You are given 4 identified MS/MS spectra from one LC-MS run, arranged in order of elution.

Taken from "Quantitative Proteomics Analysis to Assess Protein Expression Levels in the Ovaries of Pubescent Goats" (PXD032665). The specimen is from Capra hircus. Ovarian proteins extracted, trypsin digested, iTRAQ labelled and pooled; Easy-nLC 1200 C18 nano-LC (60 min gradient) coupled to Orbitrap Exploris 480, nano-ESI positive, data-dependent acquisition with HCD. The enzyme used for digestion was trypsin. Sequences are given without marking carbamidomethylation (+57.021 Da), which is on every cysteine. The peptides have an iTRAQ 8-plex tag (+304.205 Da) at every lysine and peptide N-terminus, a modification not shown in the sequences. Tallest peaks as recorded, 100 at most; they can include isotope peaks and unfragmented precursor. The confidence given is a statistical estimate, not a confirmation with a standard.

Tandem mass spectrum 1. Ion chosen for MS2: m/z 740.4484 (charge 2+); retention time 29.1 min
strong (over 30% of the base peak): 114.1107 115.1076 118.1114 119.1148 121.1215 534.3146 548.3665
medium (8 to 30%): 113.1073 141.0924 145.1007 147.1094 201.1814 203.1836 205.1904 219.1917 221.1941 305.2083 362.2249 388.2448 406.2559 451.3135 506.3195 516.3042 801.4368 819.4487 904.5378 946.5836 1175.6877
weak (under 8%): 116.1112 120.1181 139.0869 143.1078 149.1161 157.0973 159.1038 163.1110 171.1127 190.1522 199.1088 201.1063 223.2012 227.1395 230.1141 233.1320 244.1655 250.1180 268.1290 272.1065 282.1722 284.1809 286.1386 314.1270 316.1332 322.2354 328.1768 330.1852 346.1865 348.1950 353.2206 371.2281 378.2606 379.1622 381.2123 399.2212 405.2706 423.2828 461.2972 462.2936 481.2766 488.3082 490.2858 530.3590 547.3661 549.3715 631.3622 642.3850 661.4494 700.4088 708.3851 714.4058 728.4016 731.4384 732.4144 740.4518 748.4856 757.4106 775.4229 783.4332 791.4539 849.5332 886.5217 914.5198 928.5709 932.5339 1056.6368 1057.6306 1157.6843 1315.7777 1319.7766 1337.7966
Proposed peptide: TQPTSLPK
Match confidence: very strong, 99%
Mods: only the fixed ones; Theoretical neutral mass: 1478.8918 Da; Error: -6.5 ppm; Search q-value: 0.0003
Fragment ions: [(451.3135, "y1 +K"), (548.3665, "y2 +P"), (661.4494, "y3 +L"), (748.4856, "y4 +S"), (849.5332, "y5 +T"), (946.5836, "y6 +P"), (406.2559, "b1 +T"), (534.3146, "b2 +Q"), (631.3622, "b3 +P"), (732.4144, "b4 +T"), (819.4487, "b5 +S"), (932.5339, "b6 +L"), (530.3590, "y2-H2O"), (928.5709, "y6-H2O"), (1056.6368, "y7-H2O"), (1057.6306, "y7-NH3"), (516.3042, "b2-H2O"), (714.4058, "b4-H2O"), (801.4368, "b5-H2O"), (914.5198, "b6-H2O"), (378.2606, "a1"), (506.3195, "a2"), (791.4539, "a5"), (904.5378, "a6"), (731.4384, "precursor-H2O^2+"), (740.4518, "precursor^2+"), (268.1290, "int PTS-H2O"), (286.1386, "int PTS"), (399.2212, "int PTSL"), (305.2083, "cleaved tag"), (113.1073, "tag reporter"), (114.1107, "tag reporter"), (115.1076, "tag reporter"), (116.1112, "tag reporter"), (118.1114, "tag reporter"), (119.1148, "tag reporter"), (120.1181, "tag reporter"), (121.1215, "tag reporter"), (549.3715, "y2 13C")]

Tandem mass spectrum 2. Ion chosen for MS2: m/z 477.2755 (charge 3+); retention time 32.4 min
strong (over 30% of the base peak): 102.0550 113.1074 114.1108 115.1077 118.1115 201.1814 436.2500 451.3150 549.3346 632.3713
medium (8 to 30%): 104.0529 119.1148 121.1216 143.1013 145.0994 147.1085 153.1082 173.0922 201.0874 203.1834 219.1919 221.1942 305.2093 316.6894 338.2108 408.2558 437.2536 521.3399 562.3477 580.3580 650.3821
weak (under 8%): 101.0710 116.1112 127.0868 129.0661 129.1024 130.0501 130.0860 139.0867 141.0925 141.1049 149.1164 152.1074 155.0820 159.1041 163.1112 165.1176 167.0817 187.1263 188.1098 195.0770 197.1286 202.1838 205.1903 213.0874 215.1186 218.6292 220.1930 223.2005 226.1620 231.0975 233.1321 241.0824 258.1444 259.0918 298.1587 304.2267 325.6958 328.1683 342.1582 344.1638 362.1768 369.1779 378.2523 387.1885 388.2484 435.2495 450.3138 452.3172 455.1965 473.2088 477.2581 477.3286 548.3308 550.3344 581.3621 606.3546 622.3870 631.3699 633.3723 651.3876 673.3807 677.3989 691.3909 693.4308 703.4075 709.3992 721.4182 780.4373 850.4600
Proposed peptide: MLTAEEK
Match confidence: very strong, 99%
Mods: only the fixed ones; Theoretical neutral mass: 1428.8108 Da; Error: -4.3 ppm; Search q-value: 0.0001
Fragment ions: [(451.3150, "y1 +K"), (226.1620, "y1^2+"), (580.3580, "y2 +E"), (709.3992, "y3 +E"), (780.4373, "y4 +A"), (436.2500, "b1 +M"), (549.3346, "b2 +L"), (650.3821, "b3 +T"), (721.4182, "b4 +A"), (850.4600, "b5 +E"), (562.3477, "y2-H2O"), (691.3909, "y3-H2O"), (632.3713, "b3-H2O"), (703.4075, "b4-H2O"), (408.2558, "a1"), (521.3399, "a2"), (622.3870, "a3"), (155.0820, "int TA-H2O"), (173.0922, "int TA"), (201.0874, "int AE"), (231.0975, "int EE-CO"), (241.0824, "int EE-H2O"), (259.0918, "int EE"), (102.0550, "immonium E"), (104.0529, "immonium M"), (305.2093, "cleaved tag"), (113.1074, "tag reporter"), (114.1108, "tag reporter"), (115.1077, "tag reporter"), (116.1112, "tag reporter"), (118.1115, "tag reporter"), (119.1148, "tag reporter"), (121.1216, "tag reporter"), (437.2536, "b1 13C"), (452.3172, "y1 13C"), (550.3344, "b2 13C"), (581.3621, "y2 13C"), (633.3723, "b3-H2O 13C"), (651.3876, "b3 13C")]

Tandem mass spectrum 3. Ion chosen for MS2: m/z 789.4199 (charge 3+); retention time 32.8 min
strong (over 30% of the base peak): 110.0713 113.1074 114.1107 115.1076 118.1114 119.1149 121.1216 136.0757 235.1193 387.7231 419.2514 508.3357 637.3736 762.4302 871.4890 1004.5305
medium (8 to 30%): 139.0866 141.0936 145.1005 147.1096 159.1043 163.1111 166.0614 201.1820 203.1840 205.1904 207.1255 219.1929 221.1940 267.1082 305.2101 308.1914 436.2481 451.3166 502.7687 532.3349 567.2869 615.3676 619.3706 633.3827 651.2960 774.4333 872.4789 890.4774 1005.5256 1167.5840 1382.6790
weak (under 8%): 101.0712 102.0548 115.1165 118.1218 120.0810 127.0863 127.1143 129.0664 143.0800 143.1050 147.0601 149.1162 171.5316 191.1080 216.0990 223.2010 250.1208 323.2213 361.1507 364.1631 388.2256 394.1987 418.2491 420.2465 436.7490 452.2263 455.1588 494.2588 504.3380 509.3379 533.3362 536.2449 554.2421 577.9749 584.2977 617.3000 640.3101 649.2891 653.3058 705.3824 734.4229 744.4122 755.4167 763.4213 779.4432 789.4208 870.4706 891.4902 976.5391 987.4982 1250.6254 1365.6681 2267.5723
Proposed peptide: NLTEQNYTNIPHEGK
Match confidence: very strong, 99%
Mods: only the fixed ones; Theoretical neutral mass: 2365.2487 Da; Error: -4.6 ppm; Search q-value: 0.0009
Fragment ions: [(451.3166, "y1 +K"), (508.3357, "y2 +G"), (637.3736, "y3 +E"), (774.4333, "y4 +H"), (387.7231, "y4^2+"), (871.4890, "y5 +P"), (436.2481, "y5^2+"), (419.2514, "b1 +N"), (532.3349, "b2 +L"), (633.3827, "b3 +T"), (762.4302, "b4 +E"), (890.4774, "b5 +Q"), (1004.5305, "b6 +N"), (1167.5840, "b7 +Y"), (1382.6790, "b9 +TN"), (619.3706, "y3-H2O"), (615.3676, "b3-H2O"), (744.4122, "b4-H2O"), (872.4789, "b5-H2O"), (987.4982, "b6-NH3"), (1250.6254, "b8-H2O"), (1365.6681, "b9-NH3"), (504.3380, "a2"), (789.4208, "precursor^3+"), (235.1193, "int PH"), (267.1082, "int HE"), (101.0712, "immonium Q"), (102.0548, "immonium E"), (110.0713, "immonium H"), (136.0757, "immonium Y"), (305.2101, "cleaved tag"), (113.1074, "tag reporter"), (114.1107, "tag reporter"), (115.1076, "tag reporter"), (115.1165, "tag reporter"), (118.1114, "tag reporter"), (118.1218, "tag reporter"), (119.1149, "tag reporter"), (121.1216, "tag reporter"), (388.2256, "y4^2+ 13C"), (436.7490, "y5^2+ 13C"), (509.3379, "y2 13C"), (533.3362, "b2 13C"), (1005.5256, "b6 13C")]

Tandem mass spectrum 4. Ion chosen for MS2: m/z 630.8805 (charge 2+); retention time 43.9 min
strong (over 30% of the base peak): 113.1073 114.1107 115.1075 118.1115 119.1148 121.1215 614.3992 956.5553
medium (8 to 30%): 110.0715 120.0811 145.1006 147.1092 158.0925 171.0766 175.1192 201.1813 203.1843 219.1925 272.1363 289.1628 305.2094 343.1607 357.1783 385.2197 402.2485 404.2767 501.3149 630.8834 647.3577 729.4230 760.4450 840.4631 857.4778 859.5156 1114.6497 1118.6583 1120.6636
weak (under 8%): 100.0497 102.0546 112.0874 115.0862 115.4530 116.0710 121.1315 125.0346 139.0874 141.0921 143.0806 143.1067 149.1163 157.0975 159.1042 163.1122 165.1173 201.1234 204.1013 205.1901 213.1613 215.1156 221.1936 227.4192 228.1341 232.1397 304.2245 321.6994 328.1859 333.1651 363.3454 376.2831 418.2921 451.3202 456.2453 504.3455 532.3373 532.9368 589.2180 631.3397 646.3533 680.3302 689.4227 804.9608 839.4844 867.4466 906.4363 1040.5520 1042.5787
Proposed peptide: VQDLVLGGR
Match confidence: very strong, 99%
Mods: only the fixed ones; Theoretical neutral mass: 1259.7504 Da; Error: -3.2 ppm; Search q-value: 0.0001
Fragment ions: [(175.1192, "y1 +R"), (232.1397, "y2 +G"), (289.1628, "y3 +G"), (402.2485, "y4 +L"), (501.3149, "y5 +V"), (614.3992, "y6 +L"), (729.4230, "y7 +D"), (857.4778, "y8 +Q"), (404.2767, "b1 +V"), (532.3373, "b2 +Q"), (647.3577, "b3 +D"), (760.4450, "b4 +L"), (859.5156, "b5 +V"), (158.0925, "y1-NH3"), (215.1156, "y2-NH3"), (272.1363, "y3-NH3"), (385.2197, "y4-NH3"), (839.4844, "y8-H2O"), (840.4631, "y8-NH3"), (376.2831, "a1"), (504.3455, "a2"), (630.8834, "precursor^2+"), (213.1613, "int LV"), (228.1341, "int LGG"), (328.1859, "int DLV"), (357.1783, "int QDL"), (456.2453, "int QDLV"), (112.0874, "immonium R-NH3"), (305.2094, "cleaved tag"), (113.1073, "tag reporter"), (114.1107, "tag reporter"), (115.1075, "tag reporter"), (118.1115, "tag reporter"), (119.1148, "tag reporter"), (121.1215, "tag reporter")]